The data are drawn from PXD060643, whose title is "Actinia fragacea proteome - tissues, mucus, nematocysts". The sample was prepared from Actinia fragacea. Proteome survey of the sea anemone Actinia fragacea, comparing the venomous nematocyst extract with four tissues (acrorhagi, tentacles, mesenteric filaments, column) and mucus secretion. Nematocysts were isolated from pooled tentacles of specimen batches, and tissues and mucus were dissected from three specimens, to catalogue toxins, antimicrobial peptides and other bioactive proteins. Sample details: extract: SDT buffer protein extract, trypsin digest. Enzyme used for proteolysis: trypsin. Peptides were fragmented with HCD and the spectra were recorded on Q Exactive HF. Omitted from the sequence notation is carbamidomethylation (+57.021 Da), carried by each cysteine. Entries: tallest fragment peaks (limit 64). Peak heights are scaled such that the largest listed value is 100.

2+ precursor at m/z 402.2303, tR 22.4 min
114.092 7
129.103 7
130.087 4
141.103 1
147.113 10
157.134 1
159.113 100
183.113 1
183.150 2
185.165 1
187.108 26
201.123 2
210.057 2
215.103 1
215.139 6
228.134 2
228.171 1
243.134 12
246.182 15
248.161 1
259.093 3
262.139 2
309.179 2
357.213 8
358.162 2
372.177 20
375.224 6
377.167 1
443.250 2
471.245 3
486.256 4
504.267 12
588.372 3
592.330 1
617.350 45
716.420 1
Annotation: y1 at 147.113, y2 at 246.182, y3 at 375.224, y4 at 504.267, y5 at 617.350, y5^2 at 309.179, y6 at 716.420, b2 at 187.108, y1-18 at 129.103, y1-17 at 130.087, y2-18 at 228.171, y3-18 at 357.213, y4-18 at 486.256, a2 at 159.113, internal LE-28 at 215.139, internal LE at 243.134, internal EE at 259.093, internal EEV at 358.162, internal LEE at 372.177, internal VLEE at 471.245
Hits:
#1 SVLEEVK: 0.99
Mass error: +3.0 ppm
Explained intensity: 90%
Bond coverage: 6 of 6
Neutral mass: 802.446 Da
Order taken from the database: none